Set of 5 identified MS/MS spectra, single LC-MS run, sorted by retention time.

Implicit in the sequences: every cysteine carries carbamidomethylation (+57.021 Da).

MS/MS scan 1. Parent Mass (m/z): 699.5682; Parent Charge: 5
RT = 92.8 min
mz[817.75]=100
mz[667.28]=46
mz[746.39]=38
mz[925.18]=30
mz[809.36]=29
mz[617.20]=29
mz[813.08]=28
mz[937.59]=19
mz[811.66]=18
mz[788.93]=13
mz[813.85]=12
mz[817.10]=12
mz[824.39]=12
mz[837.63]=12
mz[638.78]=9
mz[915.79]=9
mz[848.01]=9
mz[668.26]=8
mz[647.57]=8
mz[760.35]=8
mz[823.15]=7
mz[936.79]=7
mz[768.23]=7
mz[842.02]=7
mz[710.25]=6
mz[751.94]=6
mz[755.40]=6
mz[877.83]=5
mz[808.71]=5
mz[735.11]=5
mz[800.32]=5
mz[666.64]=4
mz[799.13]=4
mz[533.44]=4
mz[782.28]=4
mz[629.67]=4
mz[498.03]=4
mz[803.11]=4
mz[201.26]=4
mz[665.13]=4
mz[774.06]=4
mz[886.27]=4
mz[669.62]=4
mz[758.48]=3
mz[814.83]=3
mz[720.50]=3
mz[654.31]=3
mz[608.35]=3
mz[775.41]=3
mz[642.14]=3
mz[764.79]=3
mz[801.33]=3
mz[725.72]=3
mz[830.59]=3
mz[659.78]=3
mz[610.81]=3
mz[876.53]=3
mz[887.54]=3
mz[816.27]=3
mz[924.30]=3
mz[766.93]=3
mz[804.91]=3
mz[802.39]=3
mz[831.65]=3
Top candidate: DIDEDVIKVSKQYLPEMSAGFNHPKVKVHIG
Probability correct: 0.90
Could also be: none found
Modified residues: none
Assigned peaks:
mz[817.75]=100 = n/a
mz[667.28]=46 = y12 2+
mz[746.39]=38 = y14 2+
mz[925.18]=30 = n/a
mz[809.36]=29 = n/a
mz[617.20]=29 = n/a
mz[813.08]=28 = n/a
mz[937.59]=19 = n/a
mz[811.66]=18 = y15 2+
mz[788.93]=13 = n/a
mz[813.85]=12 = n/a
mz[817.10]=12 = n/a
mz[824.39]=12 = b14 2+
mz[837.63]=12 = n/a
mz[638.78]=9 = y11 2+
mz[915.79]=9 = y17-H2O 2+ or y17-NH3 2+
mz[848.01]=9 = n/a
mz[668.26]=8 = n/a
mz[647.57]=8 = n/a
mz[760.35]=8 = n/a
mz[823.15]=7 = n/a
mz[936.79]=7 = n/a
mz[768.23]=7 = n/a
mz[842.02]=7 = n/a
mz[710.25]=6 = n/a
mz[751.94]=6 = n/a
mz[755.40]=6 = n/a
mz[877.83]=5 = n/a
mz[808.71]=5 = n/a
mz[735.11]=5 = n/a
mz[800.32]=5 = b7
mz[666.64]=4 = n/a
mz[799.13]=4 = n/a
mz[533.44]=4 = n/a
mz[782.28]=4 = n/a
mz[629.67]=4 = n/a
mz[498.03]=4 = n/a
mz[803.11]=4 = n/a
mz[201.26]=4 = n/a
mz[665.13]=4 = n/a
mz[774.06]=4 = n/a
mz[886.27]=4 = n/a
mz[669.62]=4 = n/a
mz[758.48]=3 = n/a
mz[814.83]=3 = n/a
mz[720.50]=3 = n/a
mz[654.31]=3 = n/a
mz[608.35]=3 = n/a
mz[775.41]=3 = n/a
mz[642.14]=3 = n/a
mz[764.79]=3 = n/a
mz[801.33]=3 = b7 isotope
mz[725.72]=3 = n/a
mz[830.59]=3 = n/a
mz[659.78]=3 = n/a
mz[610.81]=3 = n/a
mz[876.53]=3 = n/a
mz[887.54]=3 = n/a
mz[816.27]=3 = n/a
mz[924.30]=3 = n/a
mz[766.93]=3 = n/a
mz[804.91]=3 = n/a
mz[802.39]=3 = n/a
mz[831.65]=3 = n/a

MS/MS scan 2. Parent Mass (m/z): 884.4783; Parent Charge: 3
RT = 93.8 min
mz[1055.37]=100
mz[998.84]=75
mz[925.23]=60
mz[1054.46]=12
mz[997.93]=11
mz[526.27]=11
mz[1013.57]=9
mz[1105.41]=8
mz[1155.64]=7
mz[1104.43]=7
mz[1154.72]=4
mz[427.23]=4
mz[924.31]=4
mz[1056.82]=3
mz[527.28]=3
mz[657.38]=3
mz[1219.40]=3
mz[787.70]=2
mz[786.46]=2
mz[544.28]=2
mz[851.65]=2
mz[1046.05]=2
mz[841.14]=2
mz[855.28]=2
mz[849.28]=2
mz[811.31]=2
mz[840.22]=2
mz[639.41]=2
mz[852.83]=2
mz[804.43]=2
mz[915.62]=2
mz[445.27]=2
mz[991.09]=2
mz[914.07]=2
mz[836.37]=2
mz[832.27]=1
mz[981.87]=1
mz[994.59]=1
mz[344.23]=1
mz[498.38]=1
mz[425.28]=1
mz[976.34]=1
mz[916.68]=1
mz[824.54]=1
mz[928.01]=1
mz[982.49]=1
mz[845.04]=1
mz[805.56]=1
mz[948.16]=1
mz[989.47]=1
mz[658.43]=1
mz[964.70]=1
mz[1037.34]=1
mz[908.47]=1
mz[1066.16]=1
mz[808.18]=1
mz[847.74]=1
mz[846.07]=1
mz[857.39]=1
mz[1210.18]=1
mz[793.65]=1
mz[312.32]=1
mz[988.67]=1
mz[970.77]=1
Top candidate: DVETVIFPQNMYLITTRQQVKK
Probability correct: 0.90
Could also be: none found
Modified residues: none
Assigned peaks:
mz[1055.37]=100 = n/a
mz[998.84]=75 = n/a
mz[925.23]=60 = n/a
mz[1054.46]=12 = y17 2+
mz[997.93]=11 = y16 2+
mz[526.27]=11 = b5-H2O
mz[1013.57]=9 = n/a
mz[1105.41]=8 = n/a
mz[1155.64]=7 = n/a
mz[1104.43]=7 = y18 2+
mz[1154.72]=4 = y19 2+
mz[427.23]=4 = b4-H2O
mz[924.31]=4 = n/a
mz[1056.82]=3 = n/a
mz[527.28]=3 = b5-H2O isotope
mz[657.38]=3 = b6
mz[1219.40]=3 = y20 2+
mz[787.70]=2 = n/a
mz[786.46]=2 = n/a
mz[544.28]=2 = b5
mz[851.65]=2 = n/a
mz[1046.05]=2 = n/a
mz[841.14]=2 = n/a
mz[855.28]=2 = n/a
mz[849.28]=2 = n/a
mz[811.31]=2 = n/a
mz[840.22]=2 = n/a
mz[639.41]=2 = n/a
mz[852.83]=2 = n/a
mz[804.43]=2 = n/a
mz[915.62]=2 = n/a
mz[445.27]=2 = n/a
mz[991.09]=2 = n/a
mz[914.07]=2 = n/a
mz[836.37]=2 = n/a
mz[832.27]=1 = n/a
mz[981.87]=1 = n/a
mz[994.59]=1 = n/a
mz[344.23]=1 = n/a
mz[498.38]=1 = n/a
mz[425.28]=1 = n/a
mz[976.34]=1 = n/a
mz[916.68]=1 = n/a
mz[824.54]=1 = n/a
mz[928.01]=1 = n/a
mz[982.49]=1 = n/a
mz[845.04]=1 = n/a
mz[805.56]=1 = n/a
mz[948.16]=1 = n/a
mz[989.47]=1 = n/a
mz[658.43]=1 = b6 isotope
mz[964.70]=1 = n/a
mz[1037.34]=1 = n/a
mz[908.47]=1 = n/a
mz[1066.16]=1 = n/a
mz[808.18]=1 = n/a
mz[847.74]=1 = n/a
mz[846.07]=1 = n/a
mz[857.39]=1 = n/a
mz[1210.18]=1 = n/a
mz[793.65]=1 = n/a
mz[312.32]=1 = n/a
mz[988.67]=1 = n/a
mz[970.77]=1 = n/a

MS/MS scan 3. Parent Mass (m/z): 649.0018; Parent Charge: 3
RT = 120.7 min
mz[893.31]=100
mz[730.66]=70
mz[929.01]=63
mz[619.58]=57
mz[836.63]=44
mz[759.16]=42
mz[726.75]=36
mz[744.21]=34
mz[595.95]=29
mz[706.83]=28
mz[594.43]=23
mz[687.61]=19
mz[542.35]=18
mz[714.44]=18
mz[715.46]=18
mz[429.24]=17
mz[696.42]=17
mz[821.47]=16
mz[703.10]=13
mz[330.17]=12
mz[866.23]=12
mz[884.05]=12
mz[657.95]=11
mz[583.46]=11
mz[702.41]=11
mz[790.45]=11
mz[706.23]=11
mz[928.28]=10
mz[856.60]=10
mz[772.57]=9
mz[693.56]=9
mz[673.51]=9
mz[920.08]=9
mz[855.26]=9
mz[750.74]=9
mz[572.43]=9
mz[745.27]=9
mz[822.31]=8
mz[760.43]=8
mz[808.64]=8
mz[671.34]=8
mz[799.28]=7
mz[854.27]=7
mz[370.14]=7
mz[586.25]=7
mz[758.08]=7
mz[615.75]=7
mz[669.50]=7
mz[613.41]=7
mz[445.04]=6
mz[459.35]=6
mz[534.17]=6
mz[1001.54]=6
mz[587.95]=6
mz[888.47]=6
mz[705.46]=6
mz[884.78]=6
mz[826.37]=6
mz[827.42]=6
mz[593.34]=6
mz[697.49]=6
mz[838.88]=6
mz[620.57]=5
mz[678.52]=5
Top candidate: DVDVIMSKLGEGELGQLAA
Probability correct: 0.99
Could also be: none found
Modified residues: none
Assigned peaks:
mz[893.31]=100 = b17 2+
mz[730.66]=70 = n/a
mz[929.01]=63 = n/a
mz[619.58]=57 = n/a
mz[836.63]=44 = b16 2+
mz[759.16]=42 = y15 2+
mz[726.75]=36 = n/a
mz[744.21]=34 = b14 2+
mz[595.95]=29 = n/a
mz[706.83]=28 = n/a
mz[594.43]=23 = b11 2+
mz[687.61]=19 = b13 2+
mz[542.35]=18 = b5
mz[714.44]=18 = n/a
mz[715.46]=18 = n/a
mz[429.24]=17 = b4
mz[696.42]=17 = n/a
mz[821.47]=16 = n/a
mz[703.10]=13 = n/a
mz[330.17]=12 = b3
mz[866.23]=12 = y17 2+
mz[884.05]=12 = b17-H2O 2+
mz[657.95]=11 = n/a
mz[583.46]=11 = n/a
mz[702.41]=11 = y14 2+
mz[790.45]=11 = n/a
mz[706.23]=11 = n/a
mz[928.28]=10 = n/a
mz[856.60]=10 = n/a
mz[772.57]=9 = b15 2+
mz[693.56]=9 = y14-H2O 2+
mz[673.51]=9 = b6
mz[920.08]=9 = n/a
mz[855.26]=9 = n/a
mz[750.74]=9 = n/a
mz[572.43]=9 = y6
mz[745.27]=9 = n/a
mz[822.31]=8 = n/a
mz[760.43]=8 = b7
mz[808.64]=8 = y16 2+
mz[671.34]=8 = n/a
mz[799.28]=7 = n/a
mz[854.27]=7 = n/a
mz[370.14]=7 = n/a
mz[586.25]=7 = n/a
mz[758.08]=7 = n/a
mz[615.75]=7 = n/a
mz[669.50]=7 = n/a
mz[613.41]=7 = n/a
mz[445.04]=6 = n/a
mz[459.35]=6 = y5
mz[534.17]=6 = n/a
mz[1001.54]=6 = b9
mz[587.95]=6 = n/a
mz[888.47]=6 = b8
mz[705.46]=6 = n/a
mz[884.78]=6 = n/a
mz[826.37]=6 = n/a
mz[827.42]=6 = n/a
mz[593.34]=6 = y12 2+
mz[697.49]=6 = n/a
mz[838.88]=6 = n/a
mz[620.57]=5 = n/a
mz[678.52]=5 = n/a

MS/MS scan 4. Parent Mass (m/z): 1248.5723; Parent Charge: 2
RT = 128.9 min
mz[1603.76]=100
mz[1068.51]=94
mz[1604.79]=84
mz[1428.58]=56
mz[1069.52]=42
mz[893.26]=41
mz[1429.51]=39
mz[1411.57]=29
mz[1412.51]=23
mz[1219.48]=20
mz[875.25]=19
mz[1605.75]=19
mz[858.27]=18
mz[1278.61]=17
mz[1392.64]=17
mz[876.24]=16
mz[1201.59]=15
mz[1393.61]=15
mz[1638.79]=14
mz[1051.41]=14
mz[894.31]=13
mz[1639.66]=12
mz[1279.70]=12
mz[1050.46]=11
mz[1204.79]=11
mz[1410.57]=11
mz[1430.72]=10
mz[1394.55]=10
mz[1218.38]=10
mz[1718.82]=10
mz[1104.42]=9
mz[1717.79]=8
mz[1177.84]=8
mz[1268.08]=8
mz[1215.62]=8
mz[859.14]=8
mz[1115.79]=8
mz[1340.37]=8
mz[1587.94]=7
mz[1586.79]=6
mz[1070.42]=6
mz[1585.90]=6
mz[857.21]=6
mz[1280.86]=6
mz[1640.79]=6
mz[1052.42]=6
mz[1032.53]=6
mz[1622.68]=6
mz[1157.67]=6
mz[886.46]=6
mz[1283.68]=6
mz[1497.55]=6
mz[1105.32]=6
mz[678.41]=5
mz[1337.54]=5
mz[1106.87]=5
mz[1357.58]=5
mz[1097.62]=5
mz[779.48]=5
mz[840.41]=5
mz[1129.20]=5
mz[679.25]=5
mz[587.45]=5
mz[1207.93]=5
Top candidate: DVSCDTTNPNNPIPIYNVNTTF
Probability correct: 0.90
Could also be: none found
Modified residues: only the fixed ones
Assigned peaks:
mz[1603.76]=100 = y14
mz[1068.51]=94 = y9
mz[1604.79]=84 = y14 isotope
mz[1428.58]=56 = b13
mz[1069.52]=42 = y9 isotope
mz[893.26]=41 = b8
mz[1429.51]=39 = b13 isotope
mz[1411.57]=29 = b13-NH3
mz[1412.51]=23 = b13-NH3 isotope
mz[1219.48]=20 = n/a
mz[875.25]=19 = b8-H2O
mz[1605.75]=19 = n/a
mz[858.27]=18 = y7
mz[1278.61]=17 = y11
mz[1392.64]=17 = y12
mz[876.24]=16 = n/a
mz[1201.59]=15 = n/a
mz[1393.61]=15 = y12 isotope
mz[1638.79]=14 = b15
mz[1051.41]=14 = y9-NH3
mz[894.31]=13 = b8 isotope
mz[1639.66]=12 = b15 isotope
mz[1279.70]=12 = y11 isotope
mz[1050.46]=11 = y9-H2O
mz[1204.79]=11 = n/a
mz[1410.57]=11 = b13-H2O
mz[1430.72]=10 = n/a
mz[1394.55]=10 = n/a
mz[1218.38]=10 = b11
mz[1718.82]=10 = y15 isotope
mz[1104.42]=9 = b10
mz[1717.79]=8 = y15
mz[1177.84]=8 = n/a
mz[1268.08]=8 = n/a
mz[1215.62]=8 = n/a
mz[859.14]=8 = y7 isotope
mz[1115.79]=8 = n/a
mz[1340.37]=8 = n/a
mz[1587.94]=7 = n/a
mz[1586.79]=6 = n/a
mz[1070.42]=6 = n/a
mz[1585.90]=6 = n/a
mz[857.21]=6 = n/a
mz[1280.86]=6 = n/a
mz[1640.79]=6 = n/a
mz[1052.42]=6 = y9-NH3 isotope
mz[1032.53]=6 = n/a
mz[1622.68]=6 = n/a
mz[1157.67]=6 = n/a
mz[886.46]=6 = n/a
mz[1283.68]=6 = n/a
mz[1497.55]=6 = a14
mz[1105.32]=6 = b10 isotope
mz[678.41]=5 = n/a
mz[1337.54]=5 = n/a
mz[1106.87]=5 = n/a
mz[1357.58]=5 = n/a
mz[1097.62]=5 = n/a
mz[779.48]=5 = n/a
mz[840.41]=5 = y7-H2O
mz[1129.20]=5 = n/a
mz[679.25]=5 = n/a
mz[587.45]=5 = n/a
mz[1207.93]=5 = n/a

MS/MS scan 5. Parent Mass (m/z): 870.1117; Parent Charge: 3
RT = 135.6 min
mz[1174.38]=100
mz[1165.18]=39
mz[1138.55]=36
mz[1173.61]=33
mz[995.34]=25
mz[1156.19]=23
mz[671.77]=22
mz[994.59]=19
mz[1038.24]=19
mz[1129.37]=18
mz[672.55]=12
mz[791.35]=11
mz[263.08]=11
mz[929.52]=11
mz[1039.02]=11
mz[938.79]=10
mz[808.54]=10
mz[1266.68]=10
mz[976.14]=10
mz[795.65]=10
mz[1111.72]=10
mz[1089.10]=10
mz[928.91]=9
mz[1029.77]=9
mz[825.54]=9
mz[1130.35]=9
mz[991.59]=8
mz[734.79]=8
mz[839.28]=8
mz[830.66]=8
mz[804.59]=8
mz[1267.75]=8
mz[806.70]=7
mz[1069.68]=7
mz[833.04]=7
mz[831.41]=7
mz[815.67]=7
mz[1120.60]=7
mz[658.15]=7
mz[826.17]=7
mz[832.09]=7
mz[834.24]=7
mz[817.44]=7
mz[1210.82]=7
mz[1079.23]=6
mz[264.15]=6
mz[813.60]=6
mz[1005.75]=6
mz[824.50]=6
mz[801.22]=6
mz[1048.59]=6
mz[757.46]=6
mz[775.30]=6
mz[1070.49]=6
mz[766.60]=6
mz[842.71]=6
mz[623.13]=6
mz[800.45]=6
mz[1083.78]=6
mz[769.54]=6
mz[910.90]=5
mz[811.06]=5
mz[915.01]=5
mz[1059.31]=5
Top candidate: DLCDDIERLLVSGSTSLISTVAPF
Probability correct: 0.90
Could also be: none found
Modified residues: only the fixed ones
Assigned peaks:
mz[1174.38]=100 = n/a
mz[1165.18]=39 = n/a
mz[1138.55]=36 = b21 2+
mz[1173.61]=33 = b22 2+
mz[995.34]=25 = y19 2+
mz[1156.19]=23 = n/a
mz[671.77]=22 = b11 2+
mz[994.59]=19 = b18 2+
mz[1038.24]=19 = b19 2+
mz[1129.37]=18 = b21-H2O 2+
mz[672.55]=12 = n/a
mz[791.35]=11 = n/a
mz[263.08]=11 = y2
mz[929.52]=11 = n/a
mz[1039.02]=11 = n/a
mz[938.79]=10 = y18 2+
mz[808.54]=10 = n/a
mz[1266.68]=10 = y13
mz[976.14]=10 = n/a
mz[795.65]=10 = n/a
mz[1111.72]=10 = n/a
mz[1089.10]=10 = n/a
mz[928.91]=9 = b17-H2O 2+
mz[1029.77]=9 = n/a
mz[825.54]=9 = n/a
mz[1130.35]=9 = n/a
mz[991.59]=8 = n/a
mz[734.79]=8 = n/a
mz[839.28]=8 = n/a
mz[830.66]=8 = n/a
mz[804.59]=8 = n/a
mz[1267.75]=8 = y13 isotope
mz[806.70]=7 = n/a
mz[1069.68]=7 = n/a
mz[833.04]=7 = n/a
mz[831.41]=7 = n/a
mz[815.67]=7 = n/a
mz[1120.60]=7 = n/a
mz[658.15]=7 = n/a
mz[826.17]=7 = n/a
mz[832.09]=7 = n/a
mz[834.24]=7 = n/a
mz[817.44]=7 = n/a
mz[1210.82]=7 = n/a
mz[1079.23]=6 = n/a
mz[264.15]=6 = n/a
mz[813.60]=6 = n/a
mz[1005.75]=6 = n/a
mz[824.50]=6 = n/a
mz[801.22]=6 = n/a
mz[1048.59]=6 = n/a
mz[757.46]=6 = n/a
mz[775.30]=6 = n/a
mz[1070.49]=6 = n/a
mz[766.60]=6 = n/a
mz[842.71]=6 = n/a
mz[623.13]=6 = n/a
mz[800.45]=6 = n/a
mz[1083.78]=6 = n/a
mz[769.54]=6 = n/a
mz[910.90]=5 = n/a
mz[811.06]=5 = n/a
mz[915.01]=5 = n/a
mz[1059.31]=5 = n/a

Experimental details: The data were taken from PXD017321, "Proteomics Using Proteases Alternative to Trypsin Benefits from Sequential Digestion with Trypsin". The sample originates from Schizosaccharomyces pombe OY26. Conditions of this sample: strain: oy26; material: whole cell lysate; extract: in-gel digest with AspN. Protease used: Asp-N. Mass spectrometer LTQ Orbitrap Elite, fragmentation CID. Fragments were measured at unit resolution, so match them within 0.5 m/z.